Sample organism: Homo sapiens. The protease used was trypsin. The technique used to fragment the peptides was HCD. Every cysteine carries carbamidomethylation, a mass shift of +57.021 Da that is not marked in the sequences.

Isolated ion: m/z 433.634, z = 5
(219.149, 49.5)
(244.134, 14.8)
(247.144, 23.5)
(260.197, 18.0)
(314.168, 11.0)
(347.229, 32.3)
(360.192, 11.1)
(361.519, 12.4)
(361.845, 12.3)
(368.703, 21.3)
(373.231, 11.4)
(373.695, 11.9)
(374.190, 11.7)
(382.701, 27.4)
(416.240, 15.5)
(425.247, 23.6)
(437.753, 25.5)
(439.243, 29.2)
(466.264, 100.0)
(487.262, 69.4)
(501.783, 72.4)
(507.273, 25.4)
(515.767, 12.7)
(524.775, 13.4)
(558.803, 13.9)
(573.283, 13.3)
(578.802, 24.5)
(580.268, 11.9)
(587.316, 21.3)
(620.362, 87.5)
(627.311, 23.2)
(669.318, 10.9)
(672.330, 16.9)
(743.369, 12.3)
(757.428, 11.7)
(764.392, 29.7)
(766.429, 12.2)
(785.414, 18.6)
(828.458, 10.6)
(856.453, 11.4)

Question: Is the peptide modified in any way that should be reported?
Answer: None.

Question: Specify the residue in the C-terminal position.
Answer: K (lysine).

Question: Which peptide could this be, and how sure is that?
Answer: KKTGYGELNGNAGEREISLK, 0.99

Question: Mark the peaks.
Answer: 260.197 y2, 347.229 y3, 373.231 y6 2+, 373.695 b7-H2O 2+, 374.190 b7-NH3 2+, 382.701 b7 2+, 437.753 y7 2+, 439.243 b8 2+, 466.264 y8 2+, 487.262 b9-H2O 2+, 501.783 y9 2+, 515.767 b10-H2O 2+, 524.775 b10 2+, 558.803 y10 2+, 573.283 b11-NH3 2+, 578.802 y11-NH3 2+, 587.316 y11 2+, 764.392 b7

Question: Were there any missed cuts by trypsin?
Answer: Missed sites: 3, after K1, K2 and R15.